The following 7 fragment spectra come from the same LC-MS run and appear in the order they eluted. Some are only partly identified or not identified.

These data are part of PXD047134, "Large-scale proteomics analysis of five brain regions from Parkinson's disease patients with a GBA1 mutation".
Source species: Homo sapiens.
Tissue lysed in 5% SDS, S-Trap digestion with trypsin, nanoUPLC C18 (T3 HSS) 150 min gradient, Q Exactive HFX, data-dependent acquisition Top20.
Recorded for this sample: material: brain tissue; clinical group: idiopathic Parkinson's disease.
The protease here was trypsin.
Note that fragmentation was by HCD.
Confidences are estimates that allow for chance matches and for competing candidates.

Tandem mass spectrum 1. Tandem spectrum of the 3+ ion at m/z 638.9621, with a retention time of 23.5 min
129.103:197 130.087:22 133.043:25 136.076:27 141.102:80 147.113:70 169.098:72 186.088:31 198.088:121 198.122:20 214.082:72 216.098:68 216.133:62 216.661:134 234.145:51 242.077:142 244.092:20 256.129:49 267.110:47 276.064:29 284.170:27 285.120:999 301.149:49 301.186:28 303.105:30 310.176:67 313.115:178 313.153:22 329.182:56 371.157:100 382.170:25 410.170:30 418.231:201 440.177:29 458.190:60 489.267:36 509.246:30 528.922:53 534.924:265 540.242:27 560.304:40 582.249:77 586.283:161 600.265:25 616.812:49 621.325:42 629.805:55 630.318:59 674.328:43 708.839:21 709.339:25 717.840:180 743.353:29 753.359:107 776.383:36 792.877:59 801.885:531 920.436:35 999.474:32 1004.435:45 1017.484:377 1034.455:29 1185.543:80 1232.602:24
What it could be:
1. SD[Dehydrated]GAPASDSKPGSSEAAPSSK | 70%
2. S[Dehydrated]DGAPASDSKPGSSEAAPSSK | 20%
The fragments leave the site open.
Fragment matches for the first candidate:
- 285.12: a4
- 801.89: y17 2+
- 1017.48: y11
- 418.23: y4
- 129.10: y1-H2O
- 717.84: y15 2+
- 313.12: b4
- 586.28: internal-PASDSK
- 242.08: b3
- 753.36: y16 2+
- 371.16: internal-PASD
- 141.10: internal-AP-CO
- 214.08: a3
- 169.10: internal-AP
- 147.11: y1
- 216.13: y2-H2O
- 458.19: internal-PASDS
- 792.88: y17-H2O 2+
- 234.15: y2
- 616.81: y13 2+
- 256.13: internal-PAS
- 674.33: y14 2+
- 560.30: y6
- 776.38: y8
- 489.27: y5
- 920.44: y10
- 999.47: y11-H2O
- 509.25: y11 2+
- 410.17: b5
- 1034.46: b12-H2O
- 709.34: y15-H2O 2+ isotope
- 382.17: a5
- 1232.60: y13
- 130.09: y1-NH3
- 708.84: y15-H2O 2+

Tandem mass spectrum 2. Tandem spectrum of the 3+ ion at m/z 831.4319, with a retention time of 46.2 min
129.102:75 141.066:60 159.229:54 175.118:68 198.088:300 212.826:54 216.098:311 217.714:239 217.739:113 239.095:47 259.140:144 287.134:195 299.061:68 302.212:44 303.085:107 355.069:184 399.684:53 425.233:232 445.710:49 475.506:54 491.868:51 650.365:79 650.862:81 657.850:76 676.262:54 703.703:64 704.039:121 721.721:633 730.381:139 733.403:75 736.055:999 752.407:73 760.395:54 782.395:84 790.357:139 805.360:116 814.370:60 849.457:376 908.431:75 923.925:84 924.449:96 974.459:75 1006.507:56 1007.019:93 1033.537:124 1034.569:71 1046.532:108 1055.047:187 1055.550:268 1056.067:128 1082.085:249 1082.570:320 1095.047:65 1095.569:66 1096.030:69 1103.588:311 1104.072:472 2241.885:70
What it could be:
1. ASGAPPGGQQR[Deamidated]QGPPQKPPGPAGPTR | 35%
2. ASGAPPGGQQRQ[Deamidated]GPPQKPPGPAGPTR | 15%
3. ASGAPPGGQQ[Deamidated]RQGPPQKPPGPAGPTR | 15%
4. ASGAPPGGQ[Deamidated]QRQGPPQKPPGPAGPTR | 15%
5. anything else | 20%
The fragments leave the site open.
Fragment matches for the first candidate:
- 849.46: y9
- 216.10: b3
- 1103.59: y22 2+
- 198.09: b3-H2O
- 1055.55: y21 2+ isotope
- 425.23: y9 2+
- 287.13: b4
- 1055.05: y21 2+
- 259.14: y2-NH3
- 1046.53: y21-NH3 2+
- 650.86: y13 2+ isotope
- 650.37: y13 2+
- 752.41: y8
- 175.12: y1
- 1095.05: y22-NH3 2+
- 141.07: b2-H2O
- 1006.51: y20 2+

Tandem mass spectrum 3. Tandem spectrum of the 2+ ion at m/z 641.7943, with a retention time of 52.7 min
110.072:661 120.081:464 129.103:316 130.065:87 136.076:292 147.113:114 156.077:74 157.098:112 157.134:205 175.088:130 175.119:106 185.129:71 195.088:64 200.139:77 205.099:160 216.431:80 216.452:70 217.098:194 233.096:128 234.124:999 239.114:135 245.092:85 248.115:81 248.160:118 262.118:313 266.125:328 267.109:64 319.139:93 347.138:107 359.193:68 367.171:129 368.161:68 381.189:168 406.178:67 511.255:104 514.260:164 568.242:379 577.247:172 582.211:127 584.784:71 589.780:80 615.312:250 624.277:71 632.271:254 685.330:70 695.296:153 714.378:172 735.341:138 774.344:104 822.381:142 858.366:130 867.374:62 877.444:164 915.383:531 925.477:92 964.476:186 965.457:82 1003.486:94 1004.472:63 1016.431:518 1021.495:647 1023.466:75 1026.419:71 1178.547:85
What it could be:
1. TMN[Deamidated]ISPEQPQH | 30%
2. TMNISPEQPQH isolated at M+1 | 25%
3. anything else | 45%
Either deamidation, or the instrument picked a heavier isotope.
Fragment matches for the first candidate:
- 110.07: H immonium
- 266.13: y2-H2O
- 381.19: y3
- 205.10: a2
- 822.38: y7
- 735.34: y6
- 233.10: b2
- 774.34: b7
- 156.08: y1
- 267.11: y2-NH3

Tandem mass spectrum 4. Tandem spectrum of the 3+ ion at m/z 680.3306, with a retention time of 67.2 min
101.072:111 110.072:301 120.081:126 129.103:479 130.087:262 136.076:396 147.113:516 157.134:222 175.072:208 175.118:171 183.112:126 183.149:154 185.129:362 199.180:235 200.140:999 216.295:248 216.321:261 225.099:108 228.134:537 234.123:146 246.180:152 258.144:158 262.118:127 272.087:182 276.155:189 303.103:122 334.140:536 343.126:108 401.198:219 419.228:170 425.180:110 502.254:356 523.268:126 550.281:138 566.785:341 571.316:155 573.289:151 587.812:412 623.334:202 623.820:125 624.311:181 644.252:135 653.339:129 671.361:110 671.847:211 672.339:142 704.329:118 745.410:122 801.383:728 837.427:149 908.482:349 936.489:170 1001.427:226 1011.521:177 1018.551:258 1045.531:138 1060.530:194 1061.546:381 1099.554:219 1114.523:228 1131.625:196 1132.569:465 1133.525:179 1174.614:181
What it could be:
1. DSSALN[Deamidated]HSSKPLPMAPEEK | 80%
2. anything else | 20%
Fragment matches:
- 801.38: y7
- 147.11: y1
- 129.10: y1-H2O
- 502.25: y4
- 110.07: H immonium
- 130.09: y1-NH3
- 401.20: y7 2+
- 175.07: a2
- 276.16: y2
- 272.09: b3-H2O
- 1011.52: y9
- 258.14: y2-H2O
- 573.29: y5
- 704.33: y6
- 343.13: b4-H2O

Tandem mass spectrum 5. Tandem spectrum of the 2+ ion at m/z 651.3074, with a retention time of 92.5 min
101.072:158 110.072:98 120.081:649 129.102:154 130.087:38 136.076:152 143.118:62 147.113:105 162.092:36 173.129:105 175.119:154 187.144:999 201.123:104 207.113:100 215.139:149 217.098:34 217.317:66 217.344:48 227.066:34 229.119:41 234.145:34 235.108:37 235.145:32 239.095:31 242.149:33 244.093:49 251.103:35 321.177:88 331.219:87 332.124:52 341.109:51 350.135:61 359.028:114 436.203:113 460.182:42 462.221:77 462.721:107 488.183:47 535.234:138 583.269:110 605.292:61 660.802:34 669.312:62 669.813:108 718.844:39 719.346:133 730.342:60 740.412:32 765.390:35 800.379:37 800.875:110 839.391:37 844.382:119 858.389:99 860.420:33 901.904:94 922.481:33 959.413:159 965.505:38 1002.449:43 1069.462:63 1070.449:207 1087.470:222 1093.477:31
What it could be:
1. TIQN[Deamidated]NFFDSSK | 95%
Intensity explained: 58%
Backbone bonds with an ion: 9 of 10
Fragment matches:
- 187.14: a2
- 120.08: F immonium
- 1087.47: y9
- 1070.45: y9-NH3
- 959.41: y8
- 101.07: Q immonium
- 129.10: y1-H2O
- 215.14: b2
- 535.23: y9-H2O 2+
- 844.38: y7
- 436.20: y4
- 583.27: y5
- 147.11: y1
- 321.18: y3
- 1069.46: y9-H2O
- 350.14: internal-FDS
- 730.34: y6
- 332.12: internal-FDS-H2O
- 244.09: internal-QN[Deamidated]
- 130.09: y1-NH3
- 234.15: y2
- 242.15: internal-IQ

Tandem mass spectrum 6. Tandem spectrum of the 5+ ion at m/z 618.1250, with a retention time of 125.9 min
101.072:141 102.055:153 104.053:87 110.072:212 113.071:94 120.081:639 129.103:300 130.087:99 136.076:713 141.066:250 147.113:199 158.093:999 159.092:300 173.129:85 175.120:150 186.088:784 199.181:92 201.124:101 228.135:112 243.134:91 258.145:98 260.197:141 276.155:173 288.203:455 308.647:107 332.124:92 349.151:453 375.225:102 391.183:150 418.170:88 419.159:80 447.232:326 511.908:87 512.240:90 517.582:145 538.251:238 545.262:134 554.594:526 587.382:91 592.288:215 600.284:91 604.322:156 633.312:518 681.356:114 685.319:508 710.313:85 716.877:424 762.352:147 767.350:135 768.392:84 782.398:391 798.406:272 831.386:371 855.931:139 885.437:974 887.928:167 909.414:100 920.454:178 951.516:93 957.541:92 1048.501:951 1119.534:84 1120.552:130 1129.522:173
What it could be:
1. KNPPSARN[Deamidated]GGHETDAQILELNQQLVDLK | 70%
2. KN[Deamidated]PPSARNGGHETDAQILELNQQLVDLK | 15%
3. anything else | 15%
The fragments leave the site open.
Fragment matches for the first candidate:
- 554.59: b16 3+
- 831.39: b16 2+
- 129.10: y1-H2O
- 592.29: b17 3+
- 110.07: H immonium
- 147.11: y1
- 887.93: b17 2+
- 102.06: E immonium
- 260.20: y2
- 101.07: Q immonium
- 767.35: b15 2+
- 375.23: y3
- 130.09: y1-NH3
- 113.07: b2-H2O 2+
- 957.54: y8
- 587.38: y5
- 512.24: b15 3+ isotope
- 511.91: b15 3+

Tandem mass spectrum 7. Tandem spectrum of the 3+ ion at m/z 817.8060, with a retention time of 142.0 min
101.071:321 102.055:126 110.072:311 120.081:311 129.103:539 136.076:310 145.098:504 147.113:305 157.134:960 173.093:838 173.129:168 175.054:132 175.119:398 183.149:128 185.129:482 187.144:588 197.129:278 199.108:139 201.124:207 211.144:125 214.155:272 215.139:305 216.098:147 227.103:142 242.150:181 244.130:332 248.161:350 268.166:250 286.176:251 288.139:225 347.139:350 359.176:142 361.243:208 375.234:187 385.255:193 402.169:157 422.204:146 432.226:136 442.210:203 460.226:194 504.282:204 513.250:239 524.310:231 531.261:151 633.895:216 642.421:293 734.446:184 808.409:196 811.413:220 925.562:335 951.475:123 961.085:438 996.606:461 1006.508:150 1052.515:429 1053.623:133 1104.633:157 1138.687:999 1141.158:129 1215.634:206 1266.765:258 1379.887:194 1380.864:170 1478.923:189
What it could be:
1. TAACLAAGNTVVIKPAQVTPLTALK | 99%
Intensity explained: 44%
Backbone bonds with an ion: 11 of 24
Fragment matches:
- 1138.69: y11
- 173.09: b2
- 129.10: y1-H2O
- 145.10: a2
- 996.61: y20 2+
- 961.09: y19 2+
- 347.14: b4
- 925.56: y18 2+
- 244.13: b3
- 101.07: Q immonium
- 147.11: y1
- 642.42: y6
- 286.18: internal-LTA
- 268.17: internal-LTA-H2O
- 513.25: b6-H2O
- 288.14: internal-ACL
- 633.90: y12 2+
- 442.21: b5-H2O
- 460.23: b5
- 1478.92: y14
- 531.26: b6
- 359.18: internal-AACL
- 432.23: a5